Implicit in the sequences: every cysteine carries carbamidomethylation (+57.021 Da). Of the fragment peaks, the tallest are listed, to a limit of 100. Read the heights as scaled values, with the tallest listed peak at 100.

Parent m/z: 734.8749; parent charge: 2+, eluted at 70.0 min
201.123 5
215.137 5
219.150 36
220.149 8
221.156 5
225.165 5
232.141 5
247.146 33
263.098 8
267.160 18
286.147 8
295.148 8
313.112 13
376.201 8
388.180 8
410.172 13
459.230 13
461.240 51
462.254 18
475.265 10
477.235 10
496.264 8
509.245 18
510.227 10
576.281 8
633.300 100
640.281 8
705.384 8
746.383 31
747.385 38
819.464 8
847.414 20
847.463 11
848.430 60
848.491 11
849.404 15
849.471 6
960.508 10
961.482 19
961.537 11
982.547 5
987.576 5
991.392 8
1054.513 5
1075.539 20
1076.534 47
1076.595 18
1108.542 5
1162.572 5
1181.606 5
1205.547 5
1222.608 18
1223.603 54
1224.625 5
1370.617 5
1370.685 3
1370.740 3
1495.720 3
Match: VFFDITIGDSAAGR
Reliability: secure
Alternatives: none in contention
Elemental formula: C66H101N17O21; Monoisotopic mass: 1467.7358 Da; Mass error: -0.4 ppm; Share of listed intensity explained: 43%; Backbone bonds with an ion: 9 of 13; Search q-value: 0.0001; Source protein: Peptidyl-prolyl cis-trans isomerase (GSONMT00050988001, A0A060XG86); Taxon: Oncorhynchus mykiss
Matched peaks: 232.14 = y2, 461.24 = y5, 576.28 = y6, 633.30 = y7, 746.38 = y8, 847.41 = y9, 960.51 = y10, 1075.54 = y11, 1222.61 = y12, 247.15 = b2, 509.25 = b4, 286.15 = y3-17, 376.20 = b3-18, 219.15 = a2, 410.17 = internal FFD, 477.24 = internal FDIT

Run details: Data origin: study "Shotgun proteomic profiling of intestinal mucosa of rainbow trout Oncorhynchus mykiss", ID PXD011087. Source organism: Oncorhynchus mykiss. The sample: material: posterior intestinal mucosa; treatment: mock exposure (sterile tryptic soya broth); time: 3 days post exposure; extract: FASP tryptic digest. Protein digestion was performed with trypsin. Acquisition was done on TripleTOF 5600.